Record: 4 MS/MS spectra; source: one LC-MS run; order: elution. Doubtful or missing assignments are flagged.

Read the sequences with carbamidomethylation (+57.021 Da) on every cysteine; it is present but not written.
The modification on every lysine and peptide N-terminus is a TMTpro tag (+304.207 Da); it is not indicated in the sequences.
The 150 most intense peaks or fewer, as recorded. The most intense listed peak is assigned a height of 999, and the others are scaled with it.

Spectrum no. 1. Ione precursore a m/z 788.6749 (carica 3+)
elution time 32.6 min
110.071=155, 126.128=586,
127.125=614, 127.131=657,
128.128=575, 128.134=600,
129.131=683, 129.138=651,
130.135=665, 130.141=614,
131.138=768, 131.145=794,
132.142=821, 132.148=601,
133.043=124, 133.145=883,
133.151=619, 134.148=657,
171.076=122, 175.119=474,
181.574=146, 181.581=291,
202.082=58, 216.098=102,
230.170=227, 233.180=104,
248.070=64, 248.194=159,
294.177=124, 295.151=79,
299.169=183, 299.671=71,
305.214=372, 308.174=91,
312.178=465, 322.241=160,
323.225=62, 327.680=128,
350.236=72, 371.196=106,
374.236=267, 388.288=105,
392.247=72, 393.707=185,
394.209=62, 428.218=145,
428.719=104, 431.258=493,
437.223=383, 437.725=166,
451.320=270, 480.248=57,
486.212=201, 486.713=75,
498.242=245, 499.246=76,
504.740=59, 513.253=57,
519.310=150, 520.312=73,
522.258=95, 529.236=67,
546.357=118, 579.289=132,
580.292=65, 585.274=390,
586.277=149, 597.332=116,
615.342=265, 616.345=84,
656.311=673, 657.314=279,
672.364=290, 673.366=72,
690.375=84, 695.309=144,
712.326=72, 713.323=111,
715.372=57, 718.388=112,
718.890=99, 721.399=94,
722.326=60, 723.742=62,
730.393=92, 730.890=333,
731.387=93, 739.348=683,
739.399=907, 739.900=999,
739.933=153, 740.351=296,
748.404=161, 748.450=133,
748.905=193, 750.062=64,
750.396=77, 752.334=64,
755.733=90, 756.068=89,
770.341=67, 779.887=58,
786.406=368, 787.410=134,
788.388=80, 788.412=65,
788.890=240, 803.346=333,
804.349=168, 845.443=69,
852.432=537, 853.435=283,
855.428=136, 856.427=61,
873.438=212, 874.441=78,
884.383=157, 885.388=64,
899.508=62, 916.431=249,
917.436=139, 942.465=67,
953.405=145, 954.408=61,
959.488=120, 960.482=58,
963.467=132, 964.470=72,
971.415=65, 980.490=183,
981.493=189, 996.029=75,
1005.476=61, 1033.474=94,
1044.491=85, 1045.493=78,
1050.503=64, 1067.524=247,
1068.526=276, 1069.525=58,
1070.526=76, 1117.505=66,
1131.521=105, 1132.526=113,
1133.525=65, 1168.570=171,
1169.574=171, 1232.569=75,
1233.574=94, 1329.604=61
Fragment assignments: 175.119 is y1, 312.178 is y2, 498.242 is y4, 585.274 is y5, 656.311 is y6, 803.346 is y7, 916.431 is y8, 1044.491 is y9, 1131.521 is y10, 1232.569 is y11, 529.236 is b2, 713.323 is b4, 770.341 is b5, 884.383 is b6, 971.415 is b7, 295.151 is y2-NH3, 739.348 is y7-CH4SO, 852.432 is y8-CH4SO, 980.490 is y9-CH4SO, 1067.524 is y10-CH4SO, 1168.570 is y11-CH4SO, 431.258 is b2-H3PO4, 615.342 is b4-H3PO4, 695.309 is b4-H2O, 672.364 is b5-H3PO4, 752.334 is b5-H2O, 786.406 is b6-H3PO4, 873.438 is b7-H3PO4, 953.405 is b7-H2O, 1033.474 is b8-H3PO4, 216.098 is internal ASG, 110.071 is imm H, 133.043 is imm C(cam), 305.214 is cleaved tag, 126.128 is tag reporter, 127.125 is tag reporter, 127.131 is tag reporter, 128.128 is tag reporter, 128.134 is tag reporter, 129.131 is tag reporter, 129.138 is tag reporter, 130.135 is tag reporter, 130.141 is tag reporter, 131.138 is tag reporter, 131.145 is tag reporter, 132.142 is tag reporter, 132.148 is tag reporter, 133.145 is tag reporter, 133.151 is tag reporter, 134.148 is tag reporter, 499.246 is y4 13C, 586.277 is y5 13C, 616.345 is b4-H3PO4 13C, 657.314 is y6 13C, 673.366 is b5-H3PO4 13C, 787.410 is b6-H3PO4 13C, 788.412 is b6-H3PO4 13C2, 804.349 is y7 13C, 853.435 is y8-CH4SO 13C, 874.441 is b7-H3PO4 13C, 885.388 is b6 13C, 917.436 is y8 13C, 954.408 is b7-H2O 13C, 981.493 is y9-CH4SO 13C, 1045.493 is y9 13C, 1068.526 is y10-CH4SO 13C, 1069.525 is y10-CH4SO 13C2, 1070.526 is y10-CH4SO 13C3, 1132.526 is y10 13C, 1133.525 is y10 13C2, 1169.574 is y11-CH4SO 13C, 1233.574 is y11 13C
Likeliest peptide: S[Phospho]GPSGNSCTSQLM[Oxidation]ASGEHR via the M+1 peak (0.99)

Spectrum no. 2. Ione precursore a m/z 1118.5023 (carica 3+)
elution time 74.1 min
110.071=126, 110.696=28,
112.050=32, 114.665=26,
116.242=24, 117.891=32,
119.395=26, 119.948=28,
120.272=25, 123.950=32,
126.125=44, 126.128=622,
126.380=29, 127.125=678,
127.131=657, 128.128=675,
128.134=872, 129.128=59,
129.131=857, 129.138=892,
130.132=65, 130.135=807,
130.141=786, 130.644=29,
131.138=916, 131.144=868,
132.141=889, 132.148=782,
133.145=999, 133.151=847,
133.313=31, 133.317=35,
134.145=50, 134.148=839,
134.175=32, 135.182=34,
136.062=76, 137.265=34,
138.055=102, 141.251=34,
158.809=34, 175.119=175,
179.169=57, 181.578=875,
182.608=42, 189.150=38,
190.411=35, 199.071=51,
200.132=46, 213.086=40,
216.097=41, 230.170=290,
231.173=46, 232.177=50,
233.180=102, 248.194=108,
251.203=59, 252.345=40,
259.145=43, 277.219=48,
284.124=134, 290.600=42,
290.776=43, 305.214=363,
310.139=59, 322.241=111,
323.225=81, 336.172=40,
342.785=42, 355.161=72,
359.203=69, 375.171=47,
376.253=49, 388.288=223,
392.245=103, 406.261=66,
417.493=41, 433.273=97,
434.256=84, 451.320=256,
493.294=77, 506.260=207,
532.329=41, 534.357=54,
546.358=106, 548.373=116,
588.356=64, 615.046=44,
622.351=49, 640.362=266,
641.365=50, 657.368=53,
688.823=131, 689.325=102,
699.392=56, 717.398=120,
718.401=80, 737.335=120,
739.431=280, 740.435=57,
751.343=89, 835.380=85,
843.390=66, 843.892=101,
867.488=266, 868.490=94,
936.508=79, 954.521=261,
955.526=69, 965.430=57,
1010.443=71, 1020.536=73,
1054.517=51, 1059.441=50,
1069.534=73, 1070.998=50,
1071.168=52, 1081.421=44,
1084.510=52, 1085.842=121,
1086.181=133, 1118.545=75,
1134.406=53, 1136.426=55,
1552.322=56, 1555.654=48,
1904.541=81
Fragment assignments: 175.119 is y1, 588.356 is y5, 717.398 is y6, 359.203 is y6 2+, 392.245 is b1, 493.294 is b2, 640.362 is b3, 739.431 is b4, 867.488 is b5, 954.521 is b6, 699.392 is y6-H2O, 688.823 is y13-H3PO4 2+, 843.390 is y16-H3PO4 2+, 622.351 is b3-H2O, 936.508 is b6-H2O, 284.124 is internal PAD, 310.139 is internal PPD, 355.161 is internal PADA, 305.214 is cleaved tag, 126.125 is tag reporter, 126.128 is tag reporter, 127.125 is tag reporter, 127.131 is tag reporter, 128.128 is tag reporter, 128.134 is tag reporter, 129.128 is tag reporter, 129.131 is tag reporter, 129.138 is tag reporter, 130.132 is tag reporter, 130.135 is tag reporter, 130.141 is tag reporter, 131.138 is tag reporter, 131.144 is tag reporter, 132.141 is tag reporter, 132.148 is tag reporter, 133.145 is tag reporter, 133.151 is tag reporter, 134.145 is tag reporter, 134.148 is tag reporter, 641.365 is b3 13C, 689.325 is y13-H3PO4 2+ 13C, 718.401 is y6 13C, 740.435 is b4 13C, 843.892 is y16-H3PO4 2+ 13C, 868.490 is b5 13C, 955.526 is b6 13C
Likeliest peptide: STFVQSPADACTPPDTSSAS[Phospho]EDEGSLRR via the M+1 peak (0.25); or STFVQSPADACTPPDTS[Phospho]SASEDEGSLRR via the M+1 peak (0.25); or STFVQSPADACTPPDTSS[Phospho]ASEDEGSLRR via the M+1 peak (0.20); or STFVQSPADACTPPDT[Phospho]SSASEDEGSLRR via the M+1 peak (0.15)
Localization is not certain.

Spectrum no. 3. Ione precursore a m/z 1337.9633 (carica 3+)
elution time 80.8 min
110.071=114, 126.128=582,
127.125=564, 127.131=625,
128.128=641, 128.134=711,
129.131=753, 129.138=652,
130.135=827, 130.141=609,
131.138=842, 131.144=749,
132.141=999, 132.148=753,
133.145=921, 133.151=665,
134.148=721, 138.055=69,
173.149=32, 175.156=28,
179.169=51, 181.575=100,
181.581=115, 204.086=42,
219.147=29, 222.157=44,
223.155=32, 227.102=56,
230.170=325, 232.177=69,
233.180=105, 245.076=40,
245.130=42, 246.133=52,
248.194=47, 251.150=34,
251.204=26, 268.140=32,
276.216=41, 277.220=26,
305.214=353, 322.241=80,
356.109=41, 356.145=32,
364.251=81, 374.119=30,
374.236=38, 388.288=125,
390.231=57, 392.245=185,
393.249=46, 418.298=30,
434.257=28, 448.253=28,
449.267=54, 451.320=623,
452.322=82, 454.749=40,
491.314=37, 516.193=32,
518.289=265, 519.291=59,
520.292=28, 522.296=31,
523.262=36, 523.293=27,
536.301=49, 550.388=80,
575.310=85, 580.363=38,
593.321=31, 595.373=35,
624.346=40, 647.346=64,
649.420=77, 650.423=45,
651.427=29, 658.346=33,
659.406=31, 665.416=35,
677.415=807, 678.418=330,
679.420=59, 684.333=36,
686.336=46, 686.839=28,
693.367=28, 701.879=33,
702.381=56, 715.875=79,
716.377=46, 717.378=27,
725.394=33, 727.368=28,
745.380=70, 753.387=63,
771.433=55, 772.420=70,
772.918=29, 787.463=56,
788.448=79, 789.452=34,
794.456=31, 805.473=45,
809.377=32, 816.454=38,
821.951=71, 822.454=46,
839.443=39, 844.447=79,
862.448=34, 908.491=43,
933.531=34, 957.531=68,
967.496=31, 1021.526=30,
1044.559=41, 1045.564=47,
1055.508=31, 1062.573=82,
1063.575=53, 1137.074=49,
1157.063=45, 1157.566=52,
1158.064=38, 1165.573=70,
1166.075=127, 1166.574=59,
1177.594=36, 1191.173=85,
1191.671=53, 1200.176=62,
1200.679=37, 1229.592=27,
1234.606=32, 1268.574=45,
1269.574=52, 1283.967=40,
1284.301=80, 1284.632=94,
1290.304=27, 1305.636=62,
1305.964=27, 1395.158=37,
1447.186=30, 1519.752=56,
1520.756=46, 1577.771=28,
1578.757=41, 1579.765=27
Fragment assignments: 451.320 is y1, 580.363 is y2, 677.415 is y3, 805.473 is y4, 933.531 is y5, 1062.573 is y6, 1177.594 is y7, 1577.771 is y11, 1165.573 is y17 2+, 392.245 is b1, 449.267 is b2, 536.301 is b3, 593.321 is b4, 659.406 is y3-H2O, 787.463 is y4-H2O, 788.448 is y4-NH3, 1044.559 is y6-H2O, 1157.063 is y17-NH3 2+, 518.289 is b3-H2O, 575.310 is b4-H2O, 809.377 is b6-H3PO4, 1021.526 is b8-H3PO4, 1055.508 is b8-CH4SO, 364.251 is a1, 356.109 is internal EDE-H2O, 356.145 is internal PEE, 374.119 is internal EDE, 516.193 is internal PSSED, 305.214 is cleaved tag, 126.128 is tag reporter, 127.125 is tag reporter, 127.131 is tag reporter, 128.128 is tag reporter, 128.134 is tag reporter, 129.131 is tag reporter, 129.138 is tag reporter, 130.135 is tag reporter, 130.141 is tag reporter, 131.138 is tag reporter, 131.144 is tag reporter, 132.141 is tag reporter, 132.148 is tag reporter, 133.145 is tag reporter, 133.151 is tag reporter, 134.148 is tag reporter, 393.249 is b1 13C, 452.322 is y1 13C, 519.291 is b3-H2O 13C, 520.292 is b3-H2O 13C2, 678.418 is y3 13C, 679.420 is y3 13C2, 789.452 is y4-NH3 13C, 1045.564 is y6-H2O 13C, 1063.575 is y6 13C, 1157.566 is y17-NH3 2+ 13C, 1158.064 is y17-NH3 2+ 13C2, 1166.075 is y17 2+ 13C, 1166.574 is y17 2+ 13C2
Likeliest peptide: SGSGM[Oxidation]S[Phospho]VISSSSVDQRLPEEPSSEDEQQPEK via the M+1 peak (0.75); or something unlisted (0.25)

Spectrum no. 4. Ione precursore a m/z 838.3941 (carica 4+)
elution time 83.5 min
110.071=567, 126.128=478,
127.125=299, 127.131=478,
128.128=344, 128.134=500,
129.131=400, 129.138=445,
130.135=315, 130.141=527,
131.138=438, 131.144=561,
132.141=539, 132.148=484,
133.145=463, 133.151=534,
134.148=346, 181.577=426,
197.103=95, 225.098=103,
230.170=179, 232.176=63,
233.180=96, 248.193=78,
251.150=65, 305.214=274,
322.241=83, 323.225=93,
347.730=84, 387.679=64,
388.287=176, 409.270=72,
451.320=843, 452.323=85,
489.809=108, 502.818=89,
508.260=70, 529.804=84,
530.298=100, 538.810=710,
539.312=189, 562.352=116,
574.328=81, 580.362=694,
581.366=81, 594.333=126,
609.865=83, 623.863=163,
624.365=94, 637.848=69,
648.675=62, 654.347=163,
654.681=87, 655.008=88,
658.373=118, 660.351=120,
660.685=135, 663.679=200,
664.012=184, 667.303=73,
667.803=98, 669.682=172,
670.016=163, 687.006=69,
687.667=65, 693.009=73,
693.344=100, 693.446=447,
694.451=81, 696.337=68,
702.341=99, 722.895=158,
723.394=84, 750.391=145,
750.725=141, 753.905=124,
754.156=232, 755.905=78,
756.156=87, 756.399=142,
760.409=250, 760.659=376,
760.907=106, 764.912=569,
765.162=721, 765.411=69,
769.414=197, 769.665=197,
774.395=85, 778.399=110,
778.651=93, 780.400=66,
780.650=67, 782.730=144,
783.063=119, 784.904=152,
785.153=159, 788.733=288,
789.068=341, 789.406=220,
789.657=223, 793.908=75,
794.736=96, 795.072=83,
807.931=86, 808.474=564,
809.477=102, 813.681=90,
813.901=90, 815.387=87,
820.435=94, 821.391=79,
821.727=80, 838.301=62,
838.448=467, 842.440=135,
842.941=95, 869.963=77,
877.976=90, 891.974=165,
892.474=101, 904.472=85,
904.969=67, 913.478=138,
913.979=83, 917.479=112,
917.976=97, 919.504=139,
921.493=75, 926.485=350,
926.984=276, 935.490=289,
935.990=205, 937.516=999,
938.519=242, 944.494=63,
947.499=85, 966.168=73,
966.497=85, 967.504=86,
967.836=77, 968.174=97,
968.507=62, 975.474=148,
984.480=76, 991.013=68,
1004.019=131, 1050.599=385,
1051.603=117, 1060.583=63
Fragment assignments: 451.320 is y1, 580.362 is y2, 693.446 is y3, 808.474 is y4, 937.516 is y5, 1050.599 is y6, 594.333 is y7 2+, 637.848 is y8 2+, 409.270 is b4 2+, 538.810 is b7 2+, 574.328 is b8 2+, 623.863 is b9 2+, 562.352 is y2-H2O, 919.504 is y5-H2O, 529.804 is b7-H2O 2+, 530.298 is b7-NH3 2+, 658.373 is b10-H3PO4 2+, 722.895 is b11-H3PO4 2+, 813.901 is precursor-H3PO4 4+, 110.071 is imm H, 305.214 is cleaved tag, 126.128 is tag reporter, 127.125 is tag reporter, 127.131 is tag reporter, 128.128 is tag reporter, 128.134 is tag reporter, 129.131 is tag reporter, 129.138 is tag reporter, 130.135 is tag reporter, 130.141 is tag reporter, 131.138 is tag reporter, 131.144 is tag reporter, 132.141 is tag reporter, 132.148 is tag reporter, 133.145 is tag reporter, 133.151 is tag reporter, 134.148 is tag reporter, 452.323 is y1 13C, 539.312 is b7 2+ 13C, 581.366 is y2 13C, 624.365 is b9 2+ 13C, 694.451 is y3 13C, 723.394 is b11-H3PO4 2+ 13C, 809.477 is y4 13C, 938.519 is y5 13C, 1051.603 is y6 13C
Likeliest peptide: RSLRGSDAVS[Phospho]ETS[Phospho]S[Phospho]VSHIEDLEK (0.45); or RSLRGSDAVS[Phospho]ET[Phospho]S[Phospho]SVSHIEDLEK (0.15); or RSLRGSDAVS[Phospho]ET[Phospho]SS[Phospho]VSHIEDLEK (0.15); or RSLRGSDAVS[Phospho]ETS[Phospho]SVS[Phospho]HIEDLEK (0.10); or something unlisted (0.15)
Localization is not certain.

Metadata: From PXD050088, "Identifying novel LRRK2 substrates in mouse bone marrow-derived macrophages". Sample from Mus musculus. Conditions of this sample: material: bone marrow-derived macrophages. Digestion of the proteins employed trypsin. Which instrument and fragmentation? Orbitrap Eclipse and HCD.